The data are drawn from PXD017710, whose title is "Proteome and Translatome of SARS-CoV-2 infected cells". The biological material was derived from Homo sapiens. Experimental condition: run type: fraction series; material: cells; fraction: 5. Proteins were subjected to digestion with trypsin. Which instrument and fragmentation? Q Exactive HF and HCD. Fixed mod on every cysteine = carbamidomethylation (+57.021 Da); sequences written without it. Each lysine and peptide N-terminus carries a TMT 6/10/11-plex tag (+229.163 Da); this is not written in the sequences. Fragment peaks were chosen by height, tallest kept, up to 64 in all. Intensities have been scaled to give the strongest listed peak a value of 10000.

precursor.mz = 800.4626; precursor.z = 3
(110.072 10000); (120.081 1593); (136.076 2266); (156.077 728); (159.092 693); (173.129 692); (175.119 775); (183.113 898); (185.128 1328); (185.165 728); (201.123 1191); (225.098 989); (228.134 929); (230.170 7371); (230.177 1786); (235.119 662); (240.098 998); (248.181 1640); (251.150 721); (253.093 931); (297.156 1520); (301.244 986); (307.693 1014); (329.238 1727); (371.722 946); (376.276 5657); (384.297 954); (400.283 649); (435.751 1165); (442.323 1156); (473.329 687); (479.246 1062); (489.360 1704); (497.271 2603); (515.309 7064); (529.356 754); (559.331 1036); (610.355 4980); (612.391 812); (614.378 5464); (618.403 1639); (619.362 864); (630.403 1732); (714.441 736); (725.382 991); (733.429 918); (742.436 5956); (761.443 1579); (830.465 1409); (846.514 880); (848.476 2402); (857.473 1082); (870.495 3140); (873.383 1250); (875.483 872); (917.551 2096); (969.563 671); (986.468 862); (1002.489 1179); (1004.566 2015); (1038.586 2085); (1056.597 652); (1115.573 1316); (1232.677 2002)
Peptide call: VISTMSVGIDHLALDEIK
Confidence in the match: confident, 99%
Modified residues: only the fixed ones | Calculated mass: 2398.3547 Da | Error: +4.7 ppm | Matched intensity: 40% | Bonds covered: 14 of 17 | Protein: Glyoxylate reductase/hydroxypyruvate reductase (GRHPR, Q9UBQ7) | Protein positions: 77-94 | Measured neutral mass: 2398.366 Da | Stretches of unproven order: V7-G8, I9-D10, H11-L12
Peak labels:
(110.072 10000) immonium H; (120.081 1593) none; (136.076 2266) none; (156.077 728) none; (159.092 693) none; (173.129 692) none; (175.119 775) none; (183.113 898) none; (185.128 1328) none; (185.165 728) none; (201.123 1191) none; (225.098 989) none; (228.134 929) none; (230.170 7371) cleaved tag; (230.177 1786) none; (235.119 662) none; (240.098 998) none; (248.181 1640) none; (251.150 721) none; (253.093 931) none; (297.156 1520) none; (301.244 986) a1; (307.693 1014) none; (329.238 1727) b1; (371.722 946) none; (376.276 5657) y1; (384.297 954) none; (400.283 649) none; (435.751 1165) none; (442.323 1156) b2; (473.329 687) none; (479.246 1062) none; (489.360 1704) y2; (497.271 2603) none; (515.309 7064) none; (529.356 754) b3; (559.331 1036) none; (610.355 4980) none; (612.391 812) b4-H2O; (614.378 5464) none; (618.403 1639) y3; (619.362 864) none; (630.403 1732) b4; (714.441 736) none; (725.382 991) none; (733.429 918) y4; (742.436 5956) none; (761.443 1579) b5; (830.465 1409) b6-H2O; (846.514 880) y5; (848.476 2402) b6; (857.473 1082) none; (870.495 3140) none; (873.383 1250) none; (875.483 872) none; (917.551 2096) y6; (969.563 671) none; (986.468 862) none; (1002.489 1179) none; (1004.566 2015) b8; (1038.586 2085) none; (1056.597 652) none; (1115.573 1316) none; (1232.677 2002) b10